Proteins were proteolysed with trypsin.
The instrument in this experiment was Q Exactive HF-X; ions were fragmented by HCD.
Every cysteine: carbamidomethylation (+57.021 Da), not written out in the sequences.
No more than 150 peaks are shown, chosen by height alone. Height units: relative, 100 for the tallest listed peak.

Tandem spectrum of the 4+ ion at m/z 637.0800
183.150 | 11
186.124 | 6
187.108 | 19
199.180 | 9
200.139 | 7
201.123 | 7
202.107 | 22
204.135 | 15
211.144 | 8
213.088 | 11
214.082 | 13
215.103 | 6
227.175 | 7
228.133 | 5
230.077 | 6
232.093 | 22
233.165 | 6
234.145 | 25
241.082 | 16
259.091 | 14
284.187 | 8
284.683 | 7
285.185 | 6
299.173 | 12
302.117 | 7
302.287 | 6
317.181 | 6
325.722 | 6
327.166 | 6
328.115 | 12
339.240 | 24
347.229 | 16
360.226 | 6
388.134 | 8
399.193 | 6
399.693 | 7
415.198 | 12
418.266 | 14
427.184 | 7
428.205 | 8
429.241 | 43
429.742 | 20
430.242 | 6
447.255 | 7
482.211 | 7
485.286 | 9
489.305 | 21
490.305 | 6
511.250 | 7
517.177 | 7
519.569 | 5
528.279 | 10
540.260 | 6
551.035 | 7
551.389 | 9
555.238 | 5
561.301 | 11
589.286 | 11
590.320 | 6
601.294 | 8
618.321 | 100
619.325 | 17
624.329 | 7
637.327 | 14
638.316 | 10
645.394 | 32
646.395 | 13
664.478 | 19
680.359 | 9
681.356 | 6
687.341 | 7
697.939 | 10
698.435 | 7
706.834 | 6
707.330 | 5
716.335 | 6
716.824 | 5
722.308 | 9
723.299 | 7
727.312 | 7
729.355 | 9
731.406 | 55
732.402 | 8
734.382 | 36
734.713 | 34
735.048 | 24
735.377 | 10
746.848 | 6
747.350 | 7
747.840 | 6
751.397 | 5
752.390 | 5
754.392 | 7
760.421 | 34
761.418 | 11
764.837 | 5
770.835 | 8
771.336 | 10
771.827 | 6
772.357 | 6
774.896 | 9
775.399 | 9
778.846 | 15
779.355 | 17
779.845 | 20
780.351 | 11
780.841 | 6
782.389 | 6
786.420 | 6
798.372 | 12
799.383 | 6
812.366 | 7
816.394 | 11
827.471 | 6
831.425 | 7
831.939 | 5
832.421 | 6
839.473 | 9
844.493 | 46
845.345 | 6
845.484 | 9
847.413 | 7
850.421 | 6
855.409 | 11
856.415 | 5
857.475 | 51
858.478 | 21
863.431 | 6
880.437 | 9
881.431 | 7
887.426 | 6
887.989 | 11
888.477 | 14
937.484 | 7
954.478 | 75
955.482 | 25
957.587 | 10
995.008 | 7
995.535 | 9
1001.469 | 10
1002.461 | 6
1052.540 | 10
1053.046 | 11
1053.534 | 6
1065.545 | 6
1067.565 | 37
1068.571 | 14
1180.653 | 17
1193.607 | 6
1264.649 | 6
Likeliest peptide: SGSLPDDVLLHFAGAGKEIFEASGK
Conf.: very strong
Modified residues: none | Chemical formula: C114H177N29O37 | Error: +1.9 ppm | Intensity explained: 20% | Cleavages seen: 15 of 24 | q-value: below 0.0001
Interpreted peaks: 204.135 y2 +GK, 751.397 y7, 880.437 y8 +E, 1065.545 y10 +GK, 1193.607 y12 +GA, 1264.649 y13 +A, 774.896 y15^2 +HF, 831.425 y16^2 +L, 887.989 y17^2 +L, 995.008 y19^2 +DV, 1052.540 y20^2 +D, 734.382 y21^3 +P, 232.093 b3 +SGS, 771.336 b8, 954.478 b19^2, 752.390 b22^3 +FEA, 186.124 y2-H2O, 187.108 y2-NH3, 863.431 y8-NH3, 214.082 b3-H2O, 327.166 b4-H2O, 734.713 y21^3+i, 735.048 y21^3+2i, 735.377 y21^3+3i, 775.399 y15^2+i, 1053.046 y20^2+i